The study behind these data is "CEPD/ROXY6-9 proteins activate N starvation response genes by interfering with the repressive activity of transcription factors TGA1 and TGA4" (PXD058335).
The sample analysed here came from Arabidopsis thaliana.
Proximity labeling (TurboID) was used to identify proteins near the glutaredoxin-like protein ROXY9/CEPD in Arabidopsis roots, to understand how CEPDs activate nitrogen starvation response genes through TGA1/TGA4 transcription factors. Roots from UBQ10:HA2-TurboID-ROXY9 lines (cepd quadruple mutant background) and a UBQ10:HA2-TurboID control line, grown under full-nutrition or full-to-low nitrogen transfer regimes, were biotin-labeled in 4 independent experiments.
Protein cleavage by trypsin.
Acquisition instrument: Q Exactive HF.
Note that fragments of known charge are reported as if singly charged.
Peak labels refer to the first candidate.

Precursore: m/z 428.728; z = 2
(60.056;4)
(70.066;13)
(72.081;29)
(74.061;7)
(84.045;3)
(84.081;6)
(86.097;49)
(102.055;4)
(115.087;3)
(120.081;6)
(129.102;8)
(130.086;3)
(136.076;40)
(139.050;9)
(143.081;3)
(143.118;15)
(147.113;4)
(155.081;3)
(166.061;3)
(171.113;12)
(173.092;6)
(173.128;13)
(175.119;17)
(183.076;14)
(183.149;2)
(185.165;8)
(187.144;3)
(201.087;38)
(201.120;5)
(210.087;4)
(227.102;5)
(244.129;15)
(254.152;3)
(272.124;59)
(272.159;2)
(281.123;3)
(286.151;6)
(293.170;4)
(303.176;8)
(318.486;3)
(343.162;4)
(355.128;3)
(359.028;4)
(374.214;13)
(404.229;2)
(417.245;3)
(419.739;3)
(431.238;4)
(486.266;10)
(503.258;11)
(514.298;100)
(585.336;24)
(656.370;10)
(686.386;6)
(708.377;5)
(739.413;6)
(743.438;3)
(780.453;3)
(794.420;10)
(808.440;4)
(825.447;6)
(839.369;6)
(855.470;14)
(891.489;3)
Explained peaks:
- 70.066: imm(P)
- 74.061: imm(T)
- 84.045: imm(E-H2O)
- 86.097: imm(L/I)
- 102.055: a1
- 115.087: internal-AA-CO
- 143.081: internal-AA
- 173.092: a2
- 175.119: y1
- 183.076: b2-H2O
- 201.087: b2
- 244.129: a3
- 272.124: b3
- 286.151: y2-H2O
- 293.170: y5(2+)
- 343.162: b4
- 417.245: y3
- 514.298: y4
- 585.336: y5
- 656.370: y6
Sequences that fit:
1. [Formyl]-TAAAPIER: high, 85%
Modifications: formylation on the N-terminus | Formula: C36H61N11O13 | Matched intensity: 55% | Bonds covered: 5 of 7 | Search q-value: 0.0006 | Stretches of unproven order: T1-A2, I6-E7